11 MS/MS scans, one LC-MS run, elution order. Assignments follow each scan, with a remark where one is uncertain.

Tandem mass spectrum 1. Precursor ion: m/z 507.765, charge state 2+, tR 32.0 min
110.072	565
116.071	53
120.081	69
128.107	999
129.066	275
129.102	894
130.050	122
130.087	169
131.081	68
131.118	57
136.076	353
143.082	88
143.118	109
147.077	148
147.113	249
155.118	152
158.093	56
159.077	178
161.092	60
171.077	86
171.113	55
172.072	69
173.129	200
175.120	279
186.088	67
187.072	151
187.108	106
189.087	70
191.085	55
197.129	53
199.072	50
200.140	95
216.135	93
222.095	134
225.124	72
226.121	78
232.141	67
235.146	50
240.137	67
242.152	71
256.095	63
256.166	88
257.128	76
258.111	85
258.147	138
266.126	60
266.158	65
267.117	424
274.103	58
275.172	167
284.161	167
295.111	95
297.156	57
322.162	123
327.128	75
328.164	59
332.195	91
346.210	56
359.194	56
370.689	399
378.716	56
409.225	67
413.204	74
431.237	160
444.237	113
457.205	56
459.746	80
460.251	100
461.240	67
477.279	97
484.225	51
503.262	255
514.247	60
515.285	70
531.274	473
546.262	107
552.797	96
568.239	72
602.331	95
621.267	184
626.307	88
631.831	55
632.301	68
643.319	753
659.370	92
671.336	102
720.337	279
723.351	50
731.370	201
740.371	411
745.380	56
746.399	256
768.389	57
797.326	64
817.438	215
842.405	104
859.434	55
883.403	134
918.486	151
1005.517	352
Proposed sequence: [Acetyl]-IQEAANAKQ (moderate)
Fragment assignments: 128.107 [a1], 129.066 [y1-H2O], 130.050 [y1-NH3], 147.077 [y1], 256.166 [a2], 258.147 [y2-NH3], 275.172 [y2], 284.161 [b2], 346.210 [y3], 413.204 [b3], 460.251 [y4], 602.331 [y6], 731.370 [y7], 842.405 [y8-NH3], 859.434 [y8]

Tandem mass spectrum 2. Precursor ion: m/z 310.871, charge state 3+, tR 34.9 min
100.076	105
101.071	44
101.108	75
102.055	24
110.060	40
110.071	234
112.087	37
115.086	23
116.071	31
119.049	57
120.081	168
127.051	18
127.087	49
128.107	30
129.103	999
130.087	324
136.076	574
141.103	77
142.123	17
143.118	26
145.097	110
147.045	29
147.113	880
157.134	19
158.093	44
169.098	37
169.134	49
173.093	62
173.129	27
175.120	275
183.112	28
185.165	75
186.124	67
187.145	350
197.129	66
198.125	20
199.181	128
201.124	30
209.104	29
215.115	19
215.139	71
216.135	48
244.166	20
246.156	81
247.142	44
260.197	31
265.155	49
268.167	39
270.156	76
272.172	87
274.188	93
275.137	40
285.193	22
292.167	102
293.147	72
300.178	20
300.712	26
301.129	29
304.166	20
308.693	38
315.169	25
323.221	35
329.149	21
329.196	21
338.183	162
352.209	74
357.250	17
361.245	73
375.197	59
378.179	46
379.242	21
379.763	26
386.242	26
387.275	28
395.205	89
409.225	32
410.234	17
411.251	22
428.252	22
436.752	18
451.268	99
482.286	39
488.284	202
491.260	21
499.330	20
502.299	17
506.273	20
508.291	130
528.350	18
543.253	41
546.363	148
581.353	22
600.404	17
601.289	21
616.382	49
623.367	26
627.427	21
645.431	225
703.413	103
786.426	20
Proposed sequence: ATIVK[Carbamidomethyl]TLK (high)
Mods: carbamidomethylation on K5; Calculated mass: 929.5910 Da; Cleavages seen: 6 of 7; Order not shown by the fragments: A1-T2
Fragment assignments: 101.108 [imm. K], 129.103 [y1-H2O], 130.087 [y1-NH3], 145.097 [a2], 147.113 [y1], 173.093 [b2], 260.197 [y2], 268.167 [b3-H2O], 323.221 [y5(2+)], 361.245 [y3], 379.763 [y6(2+)], 386.242 [int. VK[Carbamidomethyl]T], 528.350 [y4-H2O], 546.363 [y4], 627.427 [y5-H2O], 645.431 [y5]

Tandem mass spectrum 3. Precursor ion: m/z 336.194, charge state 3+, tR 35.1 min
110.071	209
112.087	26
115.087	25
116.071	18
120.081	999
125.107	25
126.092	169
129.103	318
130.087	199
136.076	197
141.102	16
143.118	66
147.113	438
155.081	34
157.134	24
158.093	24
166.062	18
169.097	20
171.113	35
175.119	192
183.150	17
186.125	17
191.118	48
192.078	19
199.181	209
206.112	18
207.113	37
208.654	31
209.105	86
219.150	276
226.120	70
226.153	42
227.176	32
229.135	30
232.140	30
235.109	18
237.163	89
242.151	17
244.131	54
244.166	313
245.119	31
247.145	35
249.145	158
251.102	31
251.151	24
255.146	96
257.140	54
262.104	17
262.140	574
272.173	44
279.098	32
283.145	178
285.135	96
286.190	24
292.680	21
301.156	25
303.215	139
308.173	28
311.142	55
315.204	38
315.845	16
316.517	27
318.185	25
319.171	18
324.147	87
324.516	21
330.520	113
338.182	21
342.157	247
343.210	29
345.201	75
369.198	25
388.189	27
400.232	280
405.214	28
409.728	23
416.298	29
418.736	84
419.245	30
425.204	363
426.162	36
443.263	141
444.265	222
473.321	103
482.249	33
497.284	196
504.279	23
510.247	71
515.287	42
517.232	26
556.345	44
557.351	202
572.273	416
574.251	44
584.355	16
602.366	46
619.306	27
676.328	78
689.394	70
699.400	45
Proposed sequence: [Acetyl]-KFSEGLKR (moderate)
Fragment assignments: 112.087 [imm. R-NH3], 120.081 [imm. F], 143.118 [a1], 158.093 [y1-NH3], 171.113 [b1], 175.119 [y1], 208.654 [y3(2+)], 237.163 [y4(2+)], 286.190 [y2-NH3], 292.680 [y5-H2O(2+)], 301.156 [b2-NH3], 303.215 [y2], 318.185 [b2], 330.520 [p-NH3(3+)], 345.201 [y6(2+)], 388.189 [b3-NH3], 405.214 [b3], 409.728 [y7-H2O(2+)], 416.298 [y3], 418.736 [y7(2+)], 473.321 [y4], 517.232 [b4-NH3], 574.251 [b5-NH3], 584.355 [y5-H2O], 602.366 [y5], 689.394 [y6]

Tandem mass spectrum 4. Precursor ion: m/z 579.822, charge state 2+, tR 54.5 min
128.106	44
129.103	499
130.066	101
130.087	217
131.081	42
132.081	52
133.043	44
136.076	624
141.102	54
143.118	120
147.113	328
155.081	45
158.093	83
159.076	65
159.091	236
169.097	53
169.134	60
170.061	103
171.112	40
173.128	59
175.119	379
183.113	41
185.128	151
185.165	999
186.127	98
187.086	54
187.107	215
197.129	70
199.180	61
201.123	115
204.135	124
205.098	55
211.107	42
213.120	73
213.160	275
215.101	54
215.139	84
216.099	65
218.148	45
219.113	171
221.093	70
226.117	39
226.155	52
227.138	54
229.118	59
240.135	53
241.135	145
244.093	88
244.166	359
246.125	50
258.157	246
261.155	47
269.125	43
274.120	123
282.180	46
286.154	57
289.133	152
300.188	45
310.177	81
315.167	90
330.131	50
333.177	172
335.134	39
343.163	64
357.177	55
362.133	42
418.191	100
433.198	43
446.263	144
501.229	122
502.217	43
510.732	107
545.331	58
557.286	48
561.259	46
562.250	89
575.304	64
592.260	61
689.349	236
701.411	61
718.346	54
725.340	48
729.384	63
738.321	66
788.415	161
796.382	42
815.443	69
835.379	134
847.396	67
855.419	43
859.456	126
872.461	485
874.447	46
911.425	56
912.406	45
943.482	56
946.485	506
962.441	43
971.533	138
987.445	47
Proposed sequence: LVSAVNEIE[Carbamidomethyl]K (moderate) / LVSAVNEIEK[Carbamidomethyl] (very low)
Same sequence; the site is what is uncertain.
Fragment assignments, assuming the first: 129.103 [y1-H2O], 130.087 [y1-NH3], 147.113 [y1], 185.165 [a2], 213.160 [b2], 282.180 [b3-H2O], 315.167 [y2-H2O], 333.177 [y2], 343.163 [int. VNE], 357.177 [int. NEI], 446.263 [y3], 575.304 [y4], 689.349 [y5], 788.415 [y6], 859.456 [y7], 946.485 [y8]

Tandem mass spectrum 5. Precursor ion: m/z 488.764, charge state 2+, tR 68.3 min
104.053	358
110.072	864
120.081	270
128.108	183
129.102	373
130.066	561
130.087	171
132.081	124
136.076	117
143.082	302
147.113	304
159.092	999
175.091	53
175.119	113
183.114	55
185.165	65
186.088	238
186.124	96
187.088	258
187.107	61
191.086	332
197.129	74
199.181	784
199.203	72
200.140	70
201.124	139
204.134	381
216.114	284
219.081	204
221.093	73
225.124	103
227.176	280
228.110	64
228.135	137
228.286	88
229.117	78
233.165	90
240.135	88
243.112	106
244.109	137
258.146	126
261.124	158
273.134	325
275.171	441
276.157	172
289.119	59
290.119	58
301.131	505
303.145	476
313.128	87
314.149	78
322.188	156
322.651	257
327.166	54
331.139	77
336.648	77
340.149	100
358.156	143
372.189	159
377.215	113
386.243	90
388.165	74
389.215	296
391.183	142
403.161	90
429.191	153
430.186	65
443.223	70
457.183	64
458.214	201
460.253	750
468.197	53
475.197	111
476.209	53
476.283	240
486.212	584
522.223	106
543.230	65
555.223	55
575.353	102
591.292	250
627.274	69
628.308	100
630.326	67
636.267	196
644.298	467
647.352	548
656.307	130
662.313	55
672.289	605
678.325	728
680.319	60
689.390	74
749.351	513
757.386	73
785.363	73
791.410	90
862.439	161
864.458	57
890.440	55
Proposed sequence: LLLNMDEK picked at isotope +1 (very high)
Mods: none; Calculated mass: 974.5107 Da; Cleavages seen: 7 of 7; Order not shown by the fragments: none
Fragment assignments: 104.053 [imm. M], 129.102 [y1-H2O], 130.087 [y1-NH3], 147.113 [y1], 199.181 [a2], 227.176 [b2], 258.146 [y2-H2O], 276.157 [y2], 391.183 [y3], 522.223 [y4], 636.267 [y5], 749.351 [y6], 862.439 [y7]

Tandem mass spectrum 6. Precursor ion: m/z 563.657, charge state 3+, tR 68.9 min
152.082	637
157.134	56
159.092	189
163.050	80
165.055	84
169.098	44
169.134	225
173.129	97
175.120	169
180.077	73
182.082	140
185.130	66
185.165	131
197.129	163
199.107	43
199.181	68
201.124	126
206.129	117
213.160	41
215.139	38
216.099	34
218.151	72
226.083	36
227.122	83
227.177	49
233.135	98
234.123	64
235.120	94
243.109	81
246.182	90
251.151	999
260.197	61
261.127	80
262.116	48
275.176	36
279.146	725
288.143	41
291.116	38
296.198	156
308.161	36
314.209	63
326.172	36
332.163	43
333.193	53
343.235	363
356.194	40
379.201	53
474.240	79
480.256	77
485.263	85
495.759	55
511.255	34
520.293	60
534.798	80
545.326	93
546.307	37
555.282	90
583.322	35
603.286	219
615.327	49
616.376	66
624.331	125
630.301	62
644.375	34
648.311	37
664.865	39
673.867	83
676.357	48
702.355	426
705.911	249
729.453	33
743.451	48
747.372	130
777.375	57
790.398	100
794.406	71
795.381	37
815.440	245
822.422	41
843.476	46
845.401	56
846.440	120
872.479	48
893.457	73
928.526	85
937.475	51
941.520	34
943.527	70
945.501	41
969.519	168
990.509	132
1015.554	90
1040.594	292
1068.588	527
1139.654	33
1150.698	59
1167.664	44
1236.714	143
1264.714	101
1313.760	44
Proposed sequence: [Acetyl]-HVPYAVDRPVAVPVK (moderate)
Fragment assignments: 152.082 [a1], 180.077 [b1], 246.182 [y2], 251.151 [a2], 261.127 [b4-H2O(2+)], 279.146 [b2], 296.198 [int. VPV], 332.163 [int. PYA], 343.235 [y3], 615.327 [b11-H2O(2+)], 624.331 [b11(2+)], 664.865 [b12-H2O(2+)], 673.867 [b12(2+)], 702.355 [int. PYAVDR], 705.911 [y13(2+)], 1150.698 [y11], 1313.760 [y12]

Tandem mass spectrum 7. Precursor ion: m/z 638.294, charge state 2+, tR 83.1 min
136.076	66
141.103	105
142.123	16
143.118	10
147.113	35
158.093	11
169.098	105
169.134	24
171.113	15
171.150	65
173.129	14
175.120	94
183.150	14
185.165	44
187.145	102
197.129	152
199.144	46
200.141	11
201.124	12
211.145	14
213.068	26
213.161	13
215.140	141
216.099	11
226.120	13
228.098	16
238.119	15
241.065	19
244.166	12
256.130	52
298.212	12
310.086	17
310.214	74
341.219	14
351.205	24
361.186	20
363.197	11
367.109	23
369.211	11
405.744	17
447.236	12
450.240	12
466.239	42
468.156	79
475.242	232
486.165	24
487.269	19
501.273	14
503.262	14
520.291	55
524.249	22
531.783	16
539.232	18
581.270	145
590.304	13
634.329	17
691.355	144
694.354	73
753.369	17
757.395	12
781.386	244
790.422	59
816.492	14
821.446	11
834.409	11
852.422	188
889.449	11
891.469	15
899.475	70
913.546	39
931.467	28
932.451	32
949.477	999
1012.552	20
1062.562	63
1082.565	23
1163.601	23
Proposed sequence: C[Pyro-carbamidomethyl]PSGTVGNPFTR (moderate)
Fragment assignments: 158.093 [y1-NH3], 175.120 [y1], 213.068 [a2], 241.065 [b2], 310.086 [b3-H2O], 367.109 [b4-H2O], 466.239 [y9-NH3(2+)], 468.156 [b5-H2O], 486.165 [b5], 503.262 [y4-NH3], 520.291 [y4], 634.329 [y5], 691.355 [y6], 790.422 [y7], 891.469 [y8], 931.467 [y9-NH3]

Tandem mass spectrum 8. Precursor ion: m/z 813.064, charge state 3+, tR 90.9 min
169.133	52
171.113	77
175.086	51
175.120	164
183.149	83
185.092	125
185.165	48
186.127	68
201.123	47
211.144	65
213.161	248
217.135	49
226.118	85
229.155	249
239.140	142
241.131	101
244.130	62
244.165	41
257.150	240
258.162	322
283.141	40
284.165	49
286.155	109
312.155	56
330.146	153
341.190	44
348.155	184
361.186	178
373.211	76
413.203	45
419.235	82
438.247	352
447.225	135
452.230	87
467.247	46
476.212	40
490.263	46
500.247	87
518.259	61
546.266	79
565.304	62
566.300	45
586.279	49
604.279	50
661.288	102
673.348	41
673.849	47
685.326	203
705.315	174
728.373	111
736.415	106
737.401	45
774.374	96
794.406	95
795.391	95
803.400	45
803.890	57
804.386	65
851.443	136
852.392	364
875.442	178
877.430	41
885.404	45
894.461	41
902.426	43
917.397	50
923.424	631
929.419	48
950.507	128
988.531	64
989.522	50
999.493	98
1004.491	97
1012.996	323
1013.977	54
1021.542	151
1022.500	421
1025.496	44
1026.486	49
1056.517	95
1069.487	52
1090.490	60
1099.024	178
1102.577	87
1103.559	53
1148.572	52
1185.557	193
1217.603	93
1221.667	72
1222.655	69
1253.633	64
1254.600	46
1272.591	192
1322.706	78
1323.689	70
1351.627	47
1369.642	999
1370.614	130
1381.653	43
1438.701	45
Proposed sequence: [Acetyl]-VVGDPFRPDVEQGPQIDNEQR (high)
Mods: acetylation on the N-terminus; Calculated mass: 2436.1670 Da; Cleavages seen: 12 of 20; Order not shown by the fragments: G3-D4, P5-D9, V10-E11, N18-Q20
Fragment assignments: 175.120 [y1], 213.161 [a2], 283.141 [int. QGP], 286.155 [y2-NH3], 312.155 [int. PDV], 413.203 [b4], 447.225 [b8-NH3(2+)], 500.247 [y8(2+)], 546.266 [y4], 661.288 [y5], 774.374 [y6], 803.890 [y14-H2O(2+)], 804.386 [y14-H2O(2+) isotope], 885.404 [y7-NH3], 902.426 [y7], 999.493 [y8], 1004.491 [y17-NH3(2+)], 1012.996 [y17(2+)], 1025.496 [b9], 1056.517 [y9], 1090.490 [y19-NH3(2+)], 1099.024 [y19(2+)], 1148.572 [y20(2+)], 1253.633 [b11], 1381.653 [b12], 1438.701 [b13]

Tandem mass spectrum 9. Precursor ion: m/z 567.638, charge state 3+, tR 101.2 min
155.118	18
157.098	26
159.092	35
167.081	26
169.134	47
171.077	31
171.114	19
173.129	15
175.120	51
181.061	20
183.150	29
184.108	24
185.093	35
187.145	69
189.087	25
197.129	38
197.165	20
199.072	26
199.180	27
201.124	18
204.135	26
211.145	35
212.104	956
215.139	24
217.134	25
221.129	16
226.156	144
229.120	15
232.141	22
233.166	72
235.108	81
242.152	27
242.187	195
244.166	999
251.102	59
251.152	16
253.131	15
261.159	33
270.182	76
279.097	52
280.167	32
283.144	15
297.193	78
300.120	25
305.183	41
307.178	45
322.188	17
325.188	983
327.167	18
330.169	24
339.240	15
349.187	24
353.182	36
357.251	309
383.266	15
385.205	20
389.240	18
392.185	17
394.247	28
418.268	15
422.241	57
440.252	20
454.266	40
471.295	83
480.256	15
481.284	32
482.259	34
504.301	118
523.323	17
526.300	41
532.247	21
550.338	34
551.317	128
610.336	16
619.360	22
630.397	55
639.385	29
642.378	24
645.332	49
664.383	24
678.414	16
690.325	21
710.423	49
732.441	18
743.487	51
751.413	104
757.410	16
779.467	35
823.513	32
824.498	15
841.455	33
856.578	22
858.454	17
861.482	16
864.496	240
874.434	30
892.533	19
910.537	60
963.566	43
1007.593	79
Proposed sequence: ESTIDFPSLALHLEK picked at isotope +1 (high)
Mods: none; Calculated mass: 1698.8829 Da; Cleavages seen: 7 of 14; Order not shown by the fragments: E1-F6, L13-K15
Fragment assignments: 189.087 [a2], 199.072 [b2-H2O], 300.120 [b3-H2O], 389.240 [y3], 504.301 [y9(2+)], 526.300 [y4], 639.385 [y5], 710.423 [y6], 823.513 [y7], 892.533 [y8-H2O], 910.537 [y8], 1007.593 [y9]

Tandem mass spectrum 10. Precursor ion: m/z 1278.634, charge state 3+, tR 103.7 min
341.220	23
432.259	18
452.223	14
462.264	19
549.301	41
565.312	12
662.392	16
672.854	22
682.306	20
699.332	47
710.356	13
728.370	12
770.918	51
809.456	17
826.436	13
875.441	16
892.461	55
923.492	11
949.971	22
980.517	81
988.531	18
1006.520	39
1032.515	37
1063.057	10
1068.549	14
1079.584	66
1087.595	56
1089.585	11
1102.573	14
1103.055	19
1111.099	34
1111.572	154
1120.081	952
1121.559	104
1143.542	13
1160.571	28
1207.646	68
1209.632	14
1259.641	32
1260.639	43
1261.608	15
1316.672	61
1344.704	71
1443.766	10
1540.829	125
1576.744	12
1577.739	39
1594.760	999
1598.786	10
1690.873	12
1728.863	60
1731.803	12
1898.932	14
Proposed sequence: VIEC[Carbamidomethyl]PC[Carbamidomethyl]GHSANEIKNLLDNEPVHQVGNFISSSLR (high)
Mods: carbamidomethylation on C4 and carbamidomethylation on C6; Calculated mass: 3832.8625 Da; Cleavages seen: 16 of 33; Order not shown by the fragments: V1-K14, N19-E20, S31-R34
Fragment assignments: 341.220 [int. NLL], 462.264 [y4], 549.301 [y5], 662.392 [y6], 672.854 [y12(2+)], 770.918 [y14(2+)], 809.456 [y7], 826.436 [y15-H2O(2+)], 892.461 [y16(2+)], 923.492 [y8], 949.971 [y17(2+)], 980.517 [y9], 1006.520 [y18(2+)], 1063.057 [y19(2+)], 1079.584 [y10], 1111.572 [y20-NH3(2+)], 1120.081 [y20(2+)], 1207.646 [y11], 1344.704 [y12], 1443.766 [y13], 1540.829 [y14], 1577.739 [b14-H2O], 1898.932 [y17]

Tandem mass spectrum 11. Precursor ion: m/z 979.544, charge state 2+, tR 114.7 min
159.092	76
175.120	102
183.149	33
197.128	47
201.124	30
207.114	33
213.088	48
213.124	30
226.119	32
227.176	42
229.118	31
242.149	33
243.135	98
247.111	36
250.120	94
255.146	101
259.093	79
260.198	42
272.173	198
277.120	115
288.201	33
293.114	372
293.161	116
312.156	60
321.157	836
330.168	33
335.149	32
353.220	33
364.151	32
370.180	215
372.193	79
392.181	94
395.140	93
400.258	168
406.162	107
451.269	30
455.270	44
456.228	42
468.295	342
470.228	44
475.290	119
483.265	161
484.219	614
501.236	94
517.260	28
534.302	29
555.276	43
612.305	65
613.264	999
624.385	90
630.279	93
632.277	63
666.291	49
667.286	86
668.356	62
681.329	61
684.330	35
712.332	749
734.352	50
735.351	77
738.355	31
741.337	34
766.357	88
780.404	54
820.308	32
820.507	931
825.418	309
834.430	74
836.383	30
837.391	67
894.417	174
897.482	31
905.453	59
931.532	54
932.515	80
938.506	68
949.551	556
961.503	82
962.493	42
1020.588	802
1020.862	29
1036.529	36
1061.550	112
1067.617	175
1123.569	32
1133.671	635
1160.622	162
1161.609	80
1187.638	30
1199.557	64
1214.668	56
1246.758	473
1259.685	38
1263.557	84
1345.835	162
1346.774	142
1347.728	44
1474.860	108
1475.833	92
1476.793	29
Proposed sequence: no reliable match

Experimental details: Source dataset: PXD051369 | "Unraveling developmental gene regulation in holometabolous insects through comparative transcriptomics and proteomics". The sample material stems from Bombyx mori. Cleavage enzyme: trypsin. The peptide ions were fragmented by HCD; the mass spectrometer was Orbitrap Exploris 480.